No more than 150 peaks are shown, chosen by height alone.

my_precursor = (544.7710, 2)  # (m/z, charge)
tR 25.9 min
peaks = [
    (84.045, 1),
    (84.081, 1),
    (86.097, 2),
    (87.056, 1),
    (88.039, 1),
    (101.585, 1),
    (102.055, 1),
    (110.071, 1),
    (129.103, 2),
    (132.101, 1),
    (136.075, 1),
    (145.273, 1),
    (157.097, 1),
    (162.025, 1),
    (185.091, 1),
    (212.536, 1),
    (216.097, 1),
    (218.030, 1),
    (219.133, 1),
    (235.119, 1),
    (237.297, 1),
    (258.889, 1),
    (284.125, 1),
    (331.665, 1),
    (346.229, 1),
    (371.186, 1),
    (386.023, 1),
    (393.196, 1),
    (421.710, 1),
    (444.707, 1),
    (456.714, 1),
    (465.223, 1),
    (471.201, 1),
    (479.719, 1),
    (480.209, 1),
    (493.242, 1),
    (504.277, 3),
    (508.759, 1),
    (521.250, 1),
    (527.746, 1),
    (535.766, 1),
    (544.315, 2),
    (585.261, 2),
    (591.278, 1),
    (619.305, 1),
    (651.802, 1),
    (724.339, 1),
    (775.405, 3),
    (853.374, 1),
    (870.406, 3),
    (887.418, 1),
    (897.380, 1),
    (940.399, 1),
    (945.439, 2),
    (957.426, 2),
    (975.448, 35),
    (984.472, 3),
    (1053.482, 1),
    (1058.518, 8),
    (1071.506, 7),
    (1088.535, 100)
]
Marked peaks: 1088.535 parent, 984.472 y8-NH3, 775.405 y6, 504.277 y4, 870.406 b7, 585.261 b5, 86.097 imm(L/I), 535.766 parent-H2O++, 619.305 y5, 157.097 a2, 132.101 y1, 219.133 y2, 853.374 b7-NH3, 887.418 y7-NH3, 371.186 b6++, 185.091 b2, 102.055 imm(E), 84.045 imm(E-H2O), 724.339 b6-NH3, 88.039 imm(D)
Top hit: SPERDRESL 90%
Molecular formula: C43H73N15O18; Calculated monoisotopic mass: 1087.5258 Da; Mass error: +1.5 ppm; Backbone bonds with an ion: 7 of 8; Organism: Homo sapiens; Order taken from the database: S1-P2

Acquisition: Taxonomy: Homo sapiens. The sample: extract: MHC class I immunoprecipitated peptides. These are peptides measured without any protease digest. Spectra were acquired on orbitrap.